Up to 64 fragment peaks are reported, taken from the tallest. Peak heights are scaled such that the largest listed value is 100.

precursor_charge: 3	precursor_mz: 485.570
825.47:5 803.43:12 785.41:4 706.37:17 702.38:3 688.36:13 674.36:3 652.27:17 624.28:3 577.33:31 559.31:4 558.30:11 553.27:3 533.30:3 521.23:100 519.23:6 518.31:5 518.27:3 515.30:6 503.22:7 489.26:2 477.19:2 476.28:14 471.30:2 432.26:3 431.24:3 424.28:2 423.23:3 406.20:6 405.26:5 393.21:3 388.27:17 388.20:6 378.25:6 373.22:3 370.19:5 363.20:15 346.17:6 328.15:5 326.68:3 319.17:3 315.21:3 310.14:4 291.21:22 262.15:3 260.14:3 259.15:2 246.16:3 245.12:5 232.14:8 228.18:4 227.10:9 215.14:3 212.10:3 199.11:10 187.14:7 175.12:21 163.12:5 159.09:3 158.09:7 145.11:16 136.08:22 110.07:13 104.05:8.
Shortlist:
1. [iTRAQ4plex]-SSSDMPETITSR: 99%
Formula: C55[13C]3H99N16[15N]O24S
Bonds covered: 11 of 11
Fragment annotation: y1 = 175.12, y2 = 262.15, y3 = 363.20, y4 = 476.28, y5 = 577.33, y6 = 706.37, y7 = 803.43, b1 = 232.14, b2 = 319.17, b3 = 406.20, b4 = 521.23, b5 = 652.27, y1-NH3 = 158.09, y2-NH3 = 245.12, y3-NH3 = 346.17, y6-H2O = 688.36, y7-H2O = 785.41, y7-H2O^2 = 393.21, b3-H2O = 388.20, b4-H2O = 503.22, a5 = 624.28, int. TI-CO = 187.14, int. PE-CO = 199.11, int. TI = 215.14, int. PE = 227.10, int. PET-H2O = 310.14, int. PET = 328.15, M immonium = 104.05, whole tag = 145.11

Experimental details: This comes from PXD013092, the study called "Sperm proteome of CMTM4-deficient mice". The biological material was derived from Mus musculus. The sample: material: sperm; itraq mix: Cmtm4 knockout and wild type. Cleaved with trypsin. Spectra from Q Exactive.